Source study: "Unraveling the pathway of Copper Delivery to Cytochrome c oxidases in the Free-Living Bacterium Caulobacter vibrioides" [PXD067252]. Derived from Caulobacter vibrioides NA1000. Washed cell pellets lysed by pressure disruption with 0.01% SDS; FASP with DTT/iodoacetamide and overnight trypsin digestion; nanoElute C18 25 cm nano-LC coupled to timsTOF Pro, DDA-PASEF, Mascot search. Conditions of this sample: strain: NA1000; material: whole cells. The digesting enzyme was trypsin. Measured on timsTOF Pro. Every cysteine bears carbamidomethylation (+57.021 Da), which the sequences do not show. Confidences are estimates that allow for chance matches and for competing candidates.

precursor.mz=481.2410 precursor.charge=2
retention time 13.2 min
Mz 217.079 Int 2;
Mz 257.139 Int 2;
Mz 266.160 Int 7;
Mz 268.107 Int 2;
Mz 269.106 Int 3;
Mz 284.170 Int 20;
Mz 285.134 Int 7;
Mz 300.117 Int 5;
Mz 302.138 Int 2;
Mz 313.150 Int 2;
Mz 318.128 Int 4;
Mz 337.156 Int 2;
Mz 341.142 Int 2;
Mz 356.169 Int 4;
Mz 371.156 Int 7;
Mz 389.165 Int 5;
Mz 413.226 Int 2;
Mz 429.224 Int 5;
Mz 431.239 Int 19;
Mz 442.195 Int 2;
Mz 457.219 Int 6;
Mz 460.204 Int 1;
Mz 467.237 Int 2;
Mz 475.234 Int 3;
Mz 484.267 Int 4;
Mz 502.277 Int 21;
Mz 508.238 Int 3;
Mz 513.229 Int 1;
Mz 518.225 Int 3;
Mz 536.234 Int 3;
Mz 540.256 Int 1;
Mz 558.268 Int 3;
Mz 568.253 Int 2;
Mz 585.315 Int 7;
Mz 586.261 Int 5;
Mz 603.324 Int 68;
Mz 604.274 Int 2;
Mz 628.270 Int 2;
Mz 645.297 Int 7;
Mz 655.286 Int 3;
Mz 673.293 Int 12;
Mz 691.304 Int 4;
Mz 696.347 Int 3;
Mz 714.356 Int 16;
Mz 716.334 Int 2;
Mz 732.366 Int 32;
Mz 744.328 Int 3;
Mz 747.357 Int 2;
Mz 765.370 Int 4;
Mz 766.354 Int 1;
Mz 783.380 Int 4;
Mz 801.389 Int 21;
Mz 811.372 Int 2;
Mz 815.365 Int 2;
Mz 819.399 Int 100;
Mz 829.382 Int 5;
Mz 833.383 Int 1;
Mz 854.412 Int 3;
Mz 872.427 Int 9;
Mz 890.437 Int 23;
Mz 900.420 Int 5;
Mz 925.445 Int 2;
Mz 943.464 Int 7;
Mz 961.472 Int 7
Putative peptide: AASETAFHK (99%)
Molecular formula: C42H64N12O14
Precursor mass error: +1.0 ppm
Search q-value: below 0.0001
From protein: Pyruvate dehydrogenase E1 component subunit alpha (pdhA, A0A0H3C8U6)
Residues: 205-213
Annotated peaks:
Mz 217.079 Int 2 int(SE);
Mz 257.139 Int 2 int(FH-CO);
Mz 266.160 Int 7 y2-H2O;
Mz 268.107 Int 2 unknown;
Mz 269.106 Int 3 unknown;
Mz 284.170 Int 20 y2;
Mz 285.134 Int 7 int(FH);
Mz 300.117 Int 5 int(SET-H2O);
Mz 302.138 Int 2 unknown;
Mz 313.150 Int 2 unknown;
Mz 318.128 Int 4 int(SET);
Mz 337.156 Int 2 unknown;
Mz 341.142 Int 2 b4-H2O;
Mz 356.169 Int 4 int(AFH);
Mz 371.156 Int 7 unknown;
Mz 389.165 Int 5 int(ASET);
Mz 413.226 Int 2 y3-H2O;
Mz 429.224 Int 5 unknown;
Mz 431.239 Int 19 y3;
Mz 442.195 Int 2 b5-H2O;
Mz 457.219 Int 6 int(TAFH);
Mz 460.204 Int 1 b5;
Mz 467.237 Int 2 unknown;
Mz 475.234 Int 3 unknown;
Mz 484.267 Int 4 y4-H2O;
Mz 502.277 Int 21 y4;
Mz 508.238 Int 3 unknown;
Mz 513.229 Int 1 b6-H2O;
Mz 518.225 Int 3 unknown;
Mz 536.234 Int 3 unknown;
Mz 540.256 Int 1 unknown;
Mz 558.268 Int 3 unknown;
Mz 568.253 Int 2 unknown;
Mz 585.315 Int 7 y5-H2O;
Mz 586.261 Int 5 unknown;
Mz 603.324 Int 68 y5;
Mz 604.274 Int 2 unknown;
Mz 628.270 Int 2 unknown;
Mz 645.297 Int 7 unknown;
Mz 655.286 Int 3 unknown;
Mz 673.293 Int 12 unknown;
Mz 691.304 Int 4 unknown;
Mz 696.347 Int 3 unknown;
Mz 714.356 Int 16 y6-H2O;
Mz 716.334 Int 2 unknown;
Mz 732.366 Int 32 y6;
Mz 744.328 Int 3 unknown;
Mz 747.357 Int 2 unknown;
Mz 765.370 Int 4 unknown;
Mz 766.354 Int 1 unknown;
Mz 783.380 Int 4 unknown;
Mz 801.389 Int 21 y7-H2O;
Mz 811.372 Int 2 unknown;
Mz 815.365 Int 2 b8;
Mz 819.399 Int 100 y7;
Mz 829.382 Int 5 unknown;
Mz 833.383 Int 1 unknown;
Mz 854.412 Int 3 unknown;
Mz 872.427 Int 9 y8-H2O;
Mz 890.437 Int 23 y8;
Mz 900.420 Int 5 unknown;
Mz 925.445 Int 2 unknown;
Mz 943.464 Int 7 unknown;
Mz 961.472 Int 7 prec